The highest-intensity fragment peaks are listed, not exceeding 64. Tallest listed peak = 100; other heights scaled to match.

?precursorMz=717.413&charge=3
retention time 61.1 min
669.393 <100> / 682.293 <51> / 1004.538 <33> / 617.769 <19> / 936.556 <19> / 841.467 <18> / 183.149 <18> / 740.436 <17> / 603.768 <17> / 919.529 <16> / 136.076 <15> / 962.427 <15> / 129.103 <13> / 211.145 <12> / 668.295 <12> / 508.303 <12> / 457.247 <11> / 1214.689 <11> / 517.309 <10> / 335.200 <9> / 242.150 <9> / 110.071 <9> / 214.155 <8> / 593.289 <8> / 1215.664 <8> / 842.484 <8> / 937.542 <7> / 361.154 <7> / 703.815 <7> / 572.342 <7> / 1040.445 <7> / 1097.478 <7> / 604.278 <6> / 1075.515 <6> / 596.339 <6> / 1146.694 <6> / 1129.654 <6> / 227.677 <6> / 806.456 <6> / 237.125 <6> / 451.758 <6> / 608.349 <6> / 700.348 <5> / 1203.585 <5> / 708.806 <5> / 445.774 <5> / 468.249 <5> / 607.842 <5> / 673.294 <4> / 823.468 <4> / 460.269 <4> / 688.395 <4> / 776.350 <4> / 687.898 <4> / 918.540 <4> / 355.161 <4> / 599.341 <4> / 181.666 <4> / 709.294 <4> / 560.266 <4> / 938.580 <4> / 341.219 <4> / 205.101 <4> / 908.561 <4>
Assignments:
| m/z | ion |
|---|---|
| 572.34 | y5 |
| 669.39 | y6 |
| 335.20 | y6++ |
| 740.44 | y7 |
| 841.47 | y8 |
| 1004.54 | y9 |
| 1214.69 | y11 |
| 607.84 | y11++ |
| 242.15 | b2 |
| 341.22 | b3 |
| 823.47 | b7 |
| 936.56 | b8 |
| 517.31 | b9++ |
| 1146.69 | b10 |
| 129.10 | y1-H2O |
| 599.34 | y11-NH3++ |
| 806.46 | b7-NH3 |
| 918.54 | b8-H2O |
| 919.53 | b8-NH3 |
| 460.27 | b8-NH3++ |
| 508.30 | b9-H2O++ |
| 1129.65 | b10-NH3 |
| 214.16 | a2 |
| 908.56 | a8 |
| 183.15 | int(LP-CO) |
| 211.15 | int(LP) |
| 355.16 | int(PEQ) |
| 468.25 | int(PEQL) |
| 136.08 | immonium Y |
| 608.35 | y11++ iso1 |
Candidates, best first:
* QLVKPEQLPIYTAPPLQSK 0.99
Mods: none
Monoisotopic mass: 2149.2147 Da
Intensity explained: 58%
Protein match: MICOS complex subunit MIC27 (APOOL, Q6UXV4)
Location: 34-52
Neutral mass: 2149.217 Da

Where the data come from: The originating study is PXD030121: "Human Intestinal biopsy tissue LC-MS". The specimen is from Homo sapiens. Experimental condition: material: colon biopsy tissue; clinical group: severe ulcerative colitis; treatment: none (no infliximab history). Proteins were proteolysed with trypsin. Spectra were acquired by HCD fragmentation; the instrument was Orbitrap Exploris 480.